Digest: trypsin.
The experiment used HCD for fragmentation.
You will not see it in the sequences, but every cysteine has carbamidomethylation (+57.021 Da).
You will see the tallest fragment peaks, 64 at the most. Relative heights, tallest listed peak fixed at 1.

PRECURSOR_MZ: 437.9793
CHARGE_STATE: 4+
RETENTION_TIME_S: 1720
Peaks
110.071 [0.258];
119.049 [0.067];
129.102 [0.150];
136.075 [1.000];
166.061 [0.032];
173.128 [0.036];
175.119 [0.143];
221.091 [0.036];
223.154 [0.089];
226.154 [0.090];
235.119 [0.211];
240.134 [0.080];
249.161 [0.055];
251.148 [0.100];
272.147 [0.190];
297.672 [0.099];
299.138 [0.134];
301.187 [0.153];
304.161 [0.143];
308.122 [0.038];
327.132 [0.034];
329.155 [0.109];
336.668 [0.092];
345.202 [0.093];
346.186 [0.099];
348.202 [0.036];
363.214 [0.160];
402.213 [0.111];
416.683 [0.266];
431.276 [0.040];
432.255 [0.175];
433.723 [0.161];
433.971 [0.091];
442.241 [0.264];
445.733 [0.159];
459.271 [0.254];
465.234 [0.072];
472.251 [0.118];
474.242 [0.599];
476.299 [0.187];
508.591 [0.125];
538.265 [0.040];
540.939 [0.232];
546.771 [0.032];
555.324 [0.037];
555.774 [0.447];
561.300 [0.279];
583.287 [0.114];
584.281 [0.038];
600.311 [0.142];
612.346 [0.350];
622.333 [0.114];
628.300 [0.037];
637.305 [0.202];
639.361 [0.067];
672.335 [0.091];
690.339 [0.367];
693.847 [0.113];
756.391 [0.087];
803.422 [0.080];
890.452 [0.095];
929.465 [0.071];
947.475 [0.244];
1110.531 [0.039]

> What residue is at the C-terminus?
R, that is, arginine.

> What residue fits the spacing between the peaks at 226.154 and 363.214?
The step is 137.060; histidine (H) has residue mass 137.059 and matches it.

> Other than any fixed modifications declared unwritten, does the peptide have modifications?
No reportable modification.

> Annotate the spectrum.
{"175.119": "y1", "304.161": "y2", "432.255": "y3", "561.300": "y4", "690.339": "y5", "803.422": "y6", "402.213": "y6++", "890.452": "y7", "445.733": "y7++", "947.475": "y8", "474.242": "y8++", "1110.531": "y9", "555.774": "y9++", "637.305": "y10++", "693.847": "y11++", "508.591": "y12+++", "540.939": "y13+++", "226.154": "b2", "363.214": "b3", "476.299": "b4", "639.361": "b5", "272.147": "y4-H2O++", "672.335": "y5-H2O", "336.668": "y5-H2O++", "546.771": "y9-H2O++", "628.300": "y10-H2O++", "345.202": "b3-H2O", "346.186": "b3-NH3", "459.271": "b4-NH3", "622.333": "b5-NH3", "465.234": "b8-NH3++", "433.723": "precursor-NH3++++", "221.091": "int. YG", "223.154": "int. HI-CO", "235.119": "int. PH", "251.148": "int. HI", "299.138": "int. YY-CO", "308.122": "int. YGS", "327.132": "int. YY", "348.202": "int. PHI", "110.071": "imm H", "136.075": "imm Y", "433.971": "precursor-NH3++++ M+1"}

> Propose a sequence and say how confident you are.
1) KPHIYYGSLEEKER, almost certain, 99%

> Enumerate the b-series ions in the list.
b2, b3, b4 and b5.

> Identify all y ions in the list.
y1, y2, y3, y4, y5, y6, y7, y8, y9, y10, y11, y12 and y13.

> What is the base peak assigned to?
The identity of the m/z 136.075 peak is imm Y: the immonium ion of tyrosine.

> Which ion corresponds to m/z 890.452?
At m/z 890.452: y7, corresponding to the last 7 residues (SLEEKER), charge 1+.